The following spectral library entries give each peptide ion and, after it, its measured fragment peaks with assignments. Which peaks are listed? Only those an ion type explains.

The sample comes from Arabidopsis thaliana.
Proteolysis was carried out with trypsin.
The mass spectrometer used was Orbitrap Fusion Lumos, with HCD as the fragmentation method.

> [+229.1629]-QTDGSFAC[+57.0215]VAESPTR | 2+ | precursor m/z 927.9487
{120.0808, 7%}(imm. F) {158.0925, 5%}(y1-NH3) {171.1130, 4%}(internal VA) {175.1189, 33%}(y1) {199.1078, 8%}(internal PT) {230.1703, 85%}(cleaved tag) {259.1406, 6%}(y2-NH3) {260.1068, 4%}(internal C[+57.0215]V) {330.2341, 37%}(a1) {331.1439, 6%}(internal AC[+57.0215]V)
{356.1934, 35%}(y3-NH3) {358.2292, 65%}(b1) {373.2197, 21%}(y3) {431.2823, 8%}(a2) {442.2433, 5%}(y4-H2O) {443.2250, 18%}(y4-NH3) {459.2773, 18%}(b2) {460.2521, 69%}(y4) {556.2943, 5%}(b3-H2O) {574.3041, 100%}(b3)
{589.2944, 5%}(y5) {631.3216, 5%}(b4) {643.3048, 4%}(y6-NH3) {660.3322, 8%}(y6) {690.3587, 7%}(a5) {718.3577, 22%}(b5) {759.4020, 7%}(y7) {837.4288, 7%}(a6) {865.4266, 18%}(b6) {936.4641, 24%}(b7)
{990.4696, 6%}(y9) {1096.4930, 22%}(b8) {1137.5339, 6%}(y10) {1195.5647, 11%}(b9) {1281.5884, 57%}(y12) {1395.6442, 7%}(b11) {1497.6561, 11%}(y14)
Estimated confidence: 99%